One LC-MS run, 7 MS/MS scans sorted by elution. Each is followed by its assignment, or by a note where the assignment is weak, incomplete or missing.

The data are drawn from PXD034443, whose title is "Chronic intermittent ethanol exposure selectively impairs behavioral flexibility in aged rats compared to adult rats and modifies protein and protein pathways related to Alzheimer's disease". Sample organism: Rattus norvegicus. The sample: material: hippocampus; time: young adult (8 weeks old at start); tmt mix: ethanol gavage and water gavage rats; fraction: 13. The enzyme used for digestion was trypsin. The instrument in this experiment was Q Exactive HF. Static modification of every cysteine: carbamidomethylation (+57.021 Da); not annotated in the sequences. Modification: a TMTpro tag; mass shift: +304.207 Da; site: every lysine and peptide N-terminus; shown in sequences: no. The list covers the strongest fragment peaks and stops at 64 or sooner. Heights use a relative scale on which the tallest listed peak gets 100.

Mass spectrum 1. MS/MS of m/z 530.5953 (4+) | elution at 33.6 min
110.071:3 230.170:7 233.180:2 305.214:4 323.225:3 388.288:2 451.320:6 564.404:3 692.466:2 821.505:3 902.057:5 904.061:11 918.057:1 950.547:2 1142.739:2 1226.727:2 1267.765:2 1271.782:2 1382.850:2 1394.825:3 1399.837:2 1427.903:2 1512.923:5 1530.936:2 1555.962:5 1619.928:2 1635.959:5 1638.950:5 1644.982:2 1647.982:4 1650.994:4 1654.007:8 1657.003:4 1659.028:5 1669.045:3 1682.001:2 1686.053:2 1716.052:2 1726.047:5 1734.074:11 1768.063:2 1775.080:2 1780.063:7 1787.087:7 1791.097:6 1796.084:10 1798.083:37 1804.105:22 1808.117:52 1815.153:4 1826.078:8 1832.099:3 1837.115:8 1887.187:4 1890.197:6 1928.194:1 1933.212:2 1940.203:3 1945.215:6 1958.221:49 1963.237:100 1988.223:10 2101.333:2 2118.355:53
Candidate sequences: {"KKEEQLK": 0.90}
Matched peaks:
m/z 305.214: intact tag
m/z 451.320: y1
m/z 564.404: y2
m/z 692.466: y3
m/z 821.505: y4
m/z 950.547: y5
m/z 1382.850: y6
m/z 1427.903: b4
m/z 1555.962: b5
m/z 1669.045: b6

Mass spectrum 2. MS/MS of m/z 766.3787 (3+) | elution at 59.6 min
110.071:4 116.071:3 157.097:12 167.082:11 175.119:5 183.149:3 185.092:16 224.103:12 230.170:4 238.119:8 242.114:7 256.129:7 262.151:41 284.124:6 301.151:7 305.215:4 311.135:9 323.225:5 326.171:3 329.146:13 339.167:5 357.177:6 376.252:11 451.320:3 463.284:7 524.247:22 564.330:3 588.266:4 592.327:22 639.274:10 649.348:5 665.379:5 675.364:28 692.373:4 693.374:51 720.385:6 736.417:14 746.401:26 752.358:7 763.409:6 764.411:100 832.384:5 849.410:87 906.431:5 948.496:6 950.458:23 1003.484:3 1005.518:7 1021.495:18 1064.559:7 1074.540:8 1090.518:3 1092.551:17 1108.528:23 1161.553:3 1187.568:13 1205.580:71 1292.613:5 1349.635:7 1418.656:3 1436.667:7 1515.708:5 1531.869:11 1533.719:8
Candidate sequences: {"ASETAPSGSPSATPLDFDSR": 0.99}
Matched peaks:
m/z 157.097: int(PS-CO)
m/z 167.082: int(PS-H2O)
m/z 175.119: y1
m/z 185.092: int(PS)
m/z 224.103: int(PSG-H2O)
m/z 238.119: int(APS-H2O)
m/z 242.114: int(PSG)
m/z 256.129: int(APS)
m/z 262.151: y2
m/z 305.215: intact tag
m/z 311.135: y5-H2O(2+)
m/z 326.171: int(PLD)
m/z 329.146: int(PSGS)
m/z 357.177: int(TAPS)
m/z 376.252: b1
m/z 463.284: b2
m/z 524.247: y4
m/z 564.330: a3
m/z 588.266: int(PLDFD)
m/z 592.327: b3
m/z 639.274: y5
m/z 665.379: a4
m/z 675.364: b4-H2O
m/z 693.374: b4
m/z 736.417: a5
m/z 746.401: b5-H2O
m/z 752.358: y6
m/z 764.411: b5
m/z 832.384: y7-NH3
m/z 849.410: y7
m/z 948.496: b7
m/z 950.458: y8
m/z 1003.484: y9-H2O
m/z 1005.518: b8
m/z 1021.495: y9
m/z 1064.559: a9
m/z 1074.540: b9-H2O
m/z 1090.518: y10-H2O
m/z 1092.551: b9
m/z 1108.528: y10
m/z 1187.568: y11-H2O
m/z 1205.580: y11
m/z 1292.613: y12
m/z 1349.635: y13
m/z 1418.656: y14-H2O
m/z 1436.667: y14
m/z 1515.708: y15-H2O
m/z 1533.719: y15

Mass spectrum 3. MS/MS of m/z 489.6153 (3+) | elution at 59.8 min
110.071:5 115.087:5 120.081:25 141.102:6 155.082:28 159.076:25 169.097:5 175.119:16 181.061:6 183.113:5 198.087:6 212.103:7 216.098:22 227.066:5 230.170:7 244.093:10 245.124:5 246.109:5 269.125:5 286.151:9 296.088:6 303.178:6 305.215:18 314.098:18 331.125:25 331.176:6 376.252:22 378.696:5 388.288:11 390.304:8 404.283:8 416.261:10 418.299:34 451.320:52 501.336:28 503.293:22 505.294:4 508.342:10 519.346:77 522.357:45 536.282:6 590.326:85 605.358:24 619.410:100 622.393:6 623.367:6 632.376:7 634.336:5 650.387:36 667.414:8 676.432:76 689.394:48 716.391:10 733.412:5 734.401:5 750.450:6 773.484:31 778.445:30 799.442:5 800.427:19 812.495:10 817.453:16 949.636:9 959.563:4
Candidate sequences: {"LTMQVSSLQR": 0.99}
Matched peaks:
m/z 175.119: y1
m/z 286.151: y2-NH3
m/z 303.178: y2
m/z 305.215: intact tag
m/z 390.304: a1
m/z 416.261: y3
m/z 418.299: b1
m/z 501.336: b2-H2O
m/z 503.293: y4
m/z 519.346: b2
m/z 590.326: y5
m/z 622.393: a3
m/z 632.376: b3-H2O
m/z 650.387: b3
m/z 689.394: y6
m/z 750.450: a4
m/z 778.445: b4
m/z 799.442: y7-H2O
m/z 800.427: y7-NH3
m/z 817.453: y7

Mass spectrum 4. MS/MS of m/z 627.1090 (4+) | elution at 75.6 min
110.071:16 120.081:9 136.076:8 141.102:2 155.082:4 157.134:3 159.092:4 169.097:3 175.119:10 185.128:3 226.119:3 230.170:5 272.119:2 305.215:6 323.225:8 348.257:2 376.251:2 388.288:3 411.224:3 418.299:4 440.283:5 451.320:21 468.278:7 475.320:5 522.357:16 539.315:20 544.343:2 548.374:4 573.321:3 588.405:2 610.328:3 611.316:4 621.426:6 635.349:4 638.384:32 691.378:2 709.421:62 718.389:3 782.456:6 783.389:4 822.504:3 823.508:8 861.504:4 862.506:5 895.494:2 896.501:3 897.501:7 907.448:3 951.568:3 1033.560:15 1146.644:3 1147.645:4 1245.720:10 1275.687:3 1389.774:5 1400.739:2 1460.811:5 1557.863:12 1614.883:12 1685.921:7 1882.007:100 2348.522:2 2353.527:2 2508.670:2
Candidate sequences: {"YAVALAGPALELHNCVAK": 0.99}
Matched peaks:
m/z 110.071: imm. H
m/z 136.076: imm. Y
m/z 226.119: int(AGP)
m/z 305.215: intact tag
m/z 411.224: int(PALE)
m/z 440.283: a1
m/z 451.320: y1
m/z 468.278: b1
m/z 522.357: y2
m/z 539.315: b2
m/z 573.321: y7(2+)
m/z 621.426: y3
m/z 638.384: b3
m/z 709.421: b4
m/z 822.504: b5
m/z 895.494: y5

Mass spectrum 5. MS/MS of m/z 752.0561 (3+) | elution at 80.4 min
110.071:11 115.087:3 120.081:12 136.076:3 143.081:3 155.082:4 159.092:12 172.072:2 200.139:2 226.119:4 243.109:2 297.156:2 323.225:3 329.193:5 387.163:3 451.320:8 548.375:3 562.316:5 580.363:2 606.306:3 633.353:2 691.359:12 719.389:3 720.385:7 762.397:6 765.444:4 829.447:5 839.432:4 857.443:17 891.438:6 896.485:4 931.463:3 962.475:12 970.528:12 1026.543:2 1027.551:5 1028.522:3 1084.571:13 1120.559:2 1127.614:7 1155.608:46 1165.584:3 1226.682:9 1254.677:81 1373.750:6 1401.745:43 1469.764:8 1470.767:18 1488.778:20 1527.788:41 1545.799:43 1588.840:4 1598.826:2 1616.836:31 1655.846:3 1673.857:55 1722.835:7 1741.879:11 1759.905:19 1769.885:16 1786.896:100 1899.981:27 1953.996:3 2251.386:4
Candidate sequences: {"EGDIQSTVTYDLALDPGR": 0.60}
Matched peaks:
m/z 136.076: imm. Y
m/z 329.193: y3
m/z 606.306: b3
m/z 719.389: b4
m/z 829.447: b5-H2O
m/z 839.432: y8-NH3
m/z 1120.559: y10
Probable second peptide in the scan: DAAEAEAWMGEQELHMMGQEK (4+), giving y1 451.320, b3 562.316, y2 580.363, b4 691.359, b5 762.397, y4 765.444, b6 891.438, y5 896.485, b7 962.475

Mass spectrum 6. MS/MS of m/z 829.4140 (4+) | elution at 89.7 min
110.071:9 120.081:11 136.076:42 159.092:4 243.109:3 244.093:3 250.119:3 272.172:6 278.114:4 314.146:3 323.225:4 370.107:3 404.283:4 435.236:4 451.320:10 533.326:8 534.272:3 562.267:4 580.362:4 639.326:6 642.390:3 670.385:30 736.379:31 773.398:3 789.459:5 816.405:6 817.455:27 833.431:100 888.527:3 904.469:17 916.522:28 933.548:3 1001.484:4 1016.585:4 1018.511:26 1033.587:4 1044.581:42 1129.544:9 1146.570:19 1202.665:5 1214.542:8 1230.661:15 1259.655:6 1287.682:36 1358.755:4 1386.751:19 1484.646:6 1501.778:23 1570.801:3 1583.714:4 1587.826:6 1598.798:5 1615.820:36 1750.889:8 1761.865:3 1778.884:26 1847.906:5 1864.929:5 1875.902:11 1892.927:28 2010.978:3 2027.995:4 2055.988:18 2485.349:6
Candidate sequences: {"VEHFVQWGVDNYNYLQNAPPGFYPR": 0.99}
Matched peaks:
m/z 110.071: imm. H
m/z 120.081: imm. F
m/z 136.076: imm. Y
m/z 159.092: imm. W
m/z 243.109: int(QN)
m/z 250.119: int(NY-CO)
m/z 272.172: y2
m/z 278.114: int(NY)
m/z 314.146: int(QNA)
m/z 404.283: b1
m/z 435.236: y3
m/z 533.326: b2
m/z 562.267: int(PPGFY)
m/z 639.326: y5
m/z 642.390: a3
m/z 670.385: b3
m/z 736.379: y6
m/z 789.459: a4
m/z 816.405: y7-NH3
m/z 817.455: b4
m/z 833.431: y7
m/z 888.527: a5
m/z 904.469: y8
m/z 916.522: b5
m/z 1001.484: y9-NH3
m/z 1016.585: a6
m/z 1018.511: y9
m/z 1044.581: b6
m/z 1129.544: y10-NH3
m/z 1146.570: y10
m/z 1202.665: a7
m/z 1230.661: b7
m/z 1259.655: y11
m/z 1287.682: b8
m/z 1358.755: a9
m/z 1386.751: b9
m/z 1501.778: b10
m/z 1587.826: a11
m/z 1598.798: b11-NH3
m/z 1615.820: b11
m/z 1750.889: a12
m/z 1761.865: b12-NH3
m/z 1778.884: b12
m/z 1864.929: a13
m/z 1875.902: b13-NH3
m/z 1892.927: b13
m/z 2027.995: a14
m/z 2055.988: b14

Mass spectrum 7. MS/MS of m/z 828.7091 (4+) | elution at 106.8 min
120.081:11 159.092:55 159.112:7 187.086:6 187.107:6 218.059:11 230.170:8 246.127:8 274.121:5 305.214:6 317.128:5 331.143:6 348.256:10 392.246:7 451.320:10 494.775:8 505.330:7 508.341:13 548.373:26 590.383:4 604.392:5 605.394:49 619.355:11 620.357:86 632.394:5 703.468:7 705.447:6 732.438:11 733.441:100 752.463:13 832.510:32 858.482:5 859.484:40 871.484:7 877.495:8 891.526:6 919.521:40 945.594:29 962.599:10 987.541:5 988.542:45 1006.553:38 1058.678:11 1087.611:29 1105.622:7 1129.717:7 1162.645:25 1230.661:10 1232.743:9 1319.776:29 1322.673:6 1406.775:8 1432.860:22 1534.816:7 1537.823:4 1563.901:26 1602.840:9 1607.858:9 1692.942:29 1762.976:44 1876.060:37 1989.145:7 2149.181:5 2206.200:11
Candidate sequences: {"SIDIWSVGCILAEMLSNRPIFPGK": 0.99}
Matched peaks:
m/z 120.081: imm. F
m/z 159.092: imm. W
m/z 159.112: int(SV-CO)
m/z 187.107: int(SV)
m/z 218.059: int(GC)
m/z 274.121: int(WS)
m/z 305.214: intact tag
m/z 317.128: int(VGC)
m/z 331.143: int(GCI)
m/z 392.246: b1
m/z 451.320: y1
m/z 505.330: b2
m/z 508.341: y2
m/z 605.394: y3
m/z 620.357: b3
m/z 705.447: a4
m/z 733.441: b4
m/z 752.463: y4
m/z 891.526: a5
m/z 919.521: b5
m/z 962.599: y6
m/z 988.542: b6-H2O
m/z 1006.553: b6
m/z 1087.611: b7-H2O
m/z 1105.622: b7
m/z 1162.645: b8
m/z 1232.743: y8
m/z 1319.776: y9
m/z 1322.673: b9
m/z 1432.860: y10
m/z 1563.901: y11
m/z 1692.942: y12